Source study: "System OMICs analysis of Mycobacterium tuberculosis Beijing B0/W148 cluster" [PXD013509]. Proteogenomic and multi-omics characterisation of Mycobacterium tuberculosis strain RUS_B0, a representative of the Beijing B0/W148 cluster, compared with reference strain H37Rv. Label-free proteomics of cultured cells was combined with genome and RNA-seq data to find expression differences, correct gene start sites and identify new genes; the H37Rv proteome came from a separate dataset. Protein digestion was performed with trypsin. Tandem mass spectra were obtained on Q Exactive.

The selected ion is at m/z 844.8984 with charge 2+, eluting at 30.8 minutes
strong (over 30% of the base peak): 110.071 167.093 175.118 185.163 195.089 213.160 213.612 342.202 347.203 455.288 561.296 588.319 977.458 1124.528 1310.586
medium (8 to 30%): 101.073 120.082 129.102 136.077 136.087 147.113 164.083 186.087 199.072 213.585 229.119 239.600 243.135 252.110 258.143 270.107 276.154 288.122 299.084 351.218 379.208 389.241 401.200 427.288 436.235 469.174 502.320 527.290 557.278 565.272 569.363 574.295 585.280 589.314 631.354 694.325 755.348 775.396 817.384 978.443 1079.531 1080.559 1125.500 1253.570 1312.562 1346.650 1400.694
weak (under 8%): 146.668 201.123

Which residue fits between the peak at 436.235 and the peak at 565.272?
Peak-to-peak difference 129.037; matches glutamate (E), residue mass 129.043.

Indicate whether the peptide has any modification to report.
None.

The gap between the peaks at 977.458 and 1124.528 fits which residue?
The gap is 147.070, which matches phenylalanine (F), residue mass 147.068.

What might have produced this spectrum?
ALGHGEFSDVDVDTAR, 99%

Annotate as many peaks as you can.
175.12 [y1], 347.20 [y3], 561.30 [y5], 775.40 [y7], 977.46 [y9], 1124.53 [y10], 1253.57 [y11], 1310.59 [y12], 379.21 [b4], 436.24 [b5], 565.27 [b6], 694.33 [b7-H2O], 252.11 [int GHG], 110.07 [imm H], 120.08 [imm F]